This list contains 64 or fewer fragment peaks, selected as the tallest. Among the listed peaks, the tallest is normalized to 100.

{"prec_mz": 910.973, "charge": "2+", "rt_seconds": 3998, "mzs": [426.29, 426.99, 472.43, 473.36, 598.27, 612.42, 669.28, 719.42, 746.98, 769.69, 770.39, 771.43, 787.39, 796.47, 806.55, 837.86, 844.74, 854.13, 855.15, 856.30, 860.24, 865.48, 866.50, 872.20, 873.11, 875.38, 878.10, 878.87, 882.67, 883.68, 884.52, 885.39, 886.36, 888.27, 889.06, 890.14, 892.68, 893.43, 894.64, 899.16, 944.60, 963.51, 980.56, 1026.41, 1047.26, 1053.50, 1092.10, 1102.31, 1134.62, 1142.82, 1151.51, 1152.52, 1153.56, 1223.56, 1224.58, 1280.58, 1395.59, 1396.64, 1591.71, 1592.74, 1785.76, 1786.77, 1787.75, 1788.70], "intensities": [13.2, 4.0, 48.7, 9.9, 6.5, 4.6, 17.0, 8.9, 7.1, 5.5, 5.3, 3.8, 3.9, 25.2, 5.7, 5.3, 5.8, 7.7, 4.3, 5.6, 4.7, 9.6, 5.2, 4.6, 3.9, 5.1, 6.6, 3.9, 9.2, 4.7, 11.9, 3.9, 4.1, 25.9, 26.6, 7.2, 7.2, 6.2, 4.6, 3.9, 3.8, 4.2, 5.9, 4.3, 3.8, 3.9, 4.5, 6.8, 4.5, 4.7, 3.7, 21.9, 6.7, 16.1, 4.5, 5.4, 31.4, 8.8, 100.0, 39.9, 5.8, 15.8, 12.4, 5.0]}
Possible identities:
1. [+304.2071]-SITLSC[+57.0215]SVAGDPVPN: 0.99
Modifications: a TMTpro tag on the N-terminus and carbamidomethylation on C6; Molecular formula: C71[13C]7H130N18[15N]2O27S; Theoretical neutral mass: 1819.9311 Da; Matched intensity: 44%; Organism: Homo sapiens; Neutral mass: 1819.931 Da
Fragment annotation: 426.29 = y4; 598.27 = y6; 669.28 = y7; 719.42 = b4; 806.55 = b5; 1053.50 = b7; 1102.31 = y11; 1134.62 = b8-H2O; 1152.52 = b8; 1153.56 = b8 iso1; 1223.56 = b9; 1224.58 = b9 iso1; 1280.58 = b10; 1395.59 = b11; 1396.64 = b11 iso1; 1591.71 = b13; 1592.74 = b13 iso1

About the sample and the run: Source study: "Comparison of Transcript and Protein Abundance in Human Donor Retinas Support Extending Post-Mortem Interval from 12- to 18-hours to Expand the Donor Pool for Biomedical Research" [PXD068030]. Sampled organism(s): Homo sapiens. The sample: material: retina (macular punch inferior to fovea); mixed in multiplex: post-mortem interval 12 h and 18 h, 7 donors; fraction: high pH fraction 22% acetonitrile. Digestion: trypsin. Instrument: Orbitrap Eclipse; fragmentation: CID. Fragments were measured at unit resolution, so match them within 0.5 m/z.